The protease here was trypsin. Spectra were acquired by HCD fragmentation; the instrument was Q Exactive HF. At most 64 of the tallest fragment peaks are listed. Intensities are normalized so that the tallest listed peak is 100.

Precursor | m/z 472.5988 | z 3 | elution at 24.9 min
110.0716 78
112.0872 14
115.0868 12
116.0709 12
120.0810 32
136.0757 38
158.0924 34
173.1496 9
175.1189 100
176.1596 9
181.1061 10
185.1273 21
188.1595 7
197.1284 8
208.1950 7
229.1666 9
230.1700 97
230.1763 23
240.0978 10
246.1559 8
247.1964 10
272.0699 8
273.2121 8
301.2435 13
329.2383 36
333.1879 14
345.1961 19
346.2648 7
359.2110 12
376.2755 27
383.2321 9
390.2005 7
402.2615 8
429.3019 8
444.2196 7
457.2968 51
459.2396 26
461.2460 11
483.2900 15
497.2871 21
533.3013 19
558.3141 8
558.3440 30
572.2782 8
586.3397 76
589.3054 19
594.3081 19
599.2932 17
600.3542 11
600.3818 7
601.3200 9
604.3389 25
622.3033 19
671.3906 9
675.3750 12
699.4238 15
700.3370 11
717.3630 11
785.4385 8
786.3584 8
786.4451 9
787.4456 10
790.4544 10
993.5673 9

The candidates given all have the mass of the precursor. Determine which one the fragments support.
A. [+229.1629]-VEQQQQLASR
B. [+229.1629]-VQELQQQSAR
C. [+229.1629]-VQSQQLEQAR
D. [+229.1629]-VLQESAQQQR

It is B, [+229.1629]-VQELQQQSAR. Matched b and y ion counts: 4 for A, 10 for B, 4 for C and 5 for D.

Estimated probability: 99%
Peaks accounted for:
112.0872 → immonium R-NH3
158.0924 → y1-NH3
175.1189 → y1
230.1700 → tag ion
246.1559 → y2
301.2435 → a1
329.2383 → b1
333.1879 → y3
429.3019 → a2
444.2196 → y4-NH3
457.2968 → b2
461.2460 → y4
558.3440 → a3
572.2782 → y5-NH3
586.3397 → b3
589.3054 → y5
699.4238 → b4
700.3370 → y6-NH3
717.3630 → y6